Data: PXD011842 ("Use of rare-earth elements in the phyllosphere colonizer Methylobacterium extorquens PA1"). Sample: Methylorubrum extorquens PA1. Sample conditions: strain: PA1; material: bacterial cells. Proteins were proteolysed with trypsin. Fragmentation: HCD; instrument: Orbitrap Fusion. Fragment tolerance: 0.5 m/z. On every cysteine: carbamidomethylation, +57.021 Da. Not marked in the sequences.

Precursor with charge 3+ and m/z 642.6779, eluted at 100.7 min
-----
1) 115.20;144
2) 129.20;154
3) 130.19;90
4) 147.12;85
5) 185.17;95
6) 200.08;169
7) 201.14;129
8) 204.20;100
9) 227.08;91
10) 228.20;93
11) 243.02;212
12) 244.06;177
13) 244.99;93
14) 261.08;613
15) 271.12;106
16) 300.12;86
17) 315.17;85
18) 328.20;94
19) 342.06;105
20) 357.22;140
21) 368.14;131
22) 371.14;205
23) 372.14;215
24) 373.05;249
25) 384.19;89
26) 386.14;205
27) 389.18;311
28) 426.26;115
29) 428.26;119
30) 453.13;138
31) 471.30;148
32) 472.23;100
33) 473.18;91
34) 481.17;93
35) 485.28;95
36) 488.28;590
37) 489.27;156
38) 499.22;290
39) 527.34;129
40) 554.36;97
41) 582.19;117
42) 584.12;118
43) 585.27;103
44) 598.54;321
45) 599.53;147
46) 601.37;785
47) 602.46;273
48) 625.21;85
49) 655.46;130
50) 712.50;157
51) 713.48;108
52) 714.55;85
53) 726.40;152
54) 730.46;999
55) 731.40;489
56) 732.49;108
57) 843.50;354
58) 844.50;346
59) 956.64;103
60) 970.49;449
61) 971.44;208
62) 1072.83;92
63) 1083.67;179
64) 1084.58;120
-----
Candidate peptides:
#1 AAGADIVGAEDLLEIVQGGK (99%)
Chemical formula: C83H140N22O30
Precursor mass error: +0.7 ppm
Explained intensity: 57%
Protein match: Large ribosomal subunit protein uL1 (rplA, A9W8M1)
Protein positions: 89-108
Taxon: Methylorubrum extorquens
Order taken from the database: A1-G3, V7-A9
Interpreted peaks: 147.12 = y1; 204.20 = y2; 261.08 = y3; 389.18 = y4; 488.28 = y5; 601.37 = y6; 730.46 = y7; 843.50 = y8; 956.64 = y9; 200.08 = b3; 271.12 = b4; 386.14 = b5; 499.22 = b6; 726.40 = b9; 428.26 = b10^2; 970.49 = b11; 1083.67 = b12; 368.14 = b5-H2O; 471.30 = y5-NH3 or a6; 489.27 = y5 13C; 602.46 = y6 13C; 731.40 = y7 13C; 971.44 = b11 13C; 1084.58 = b12 13C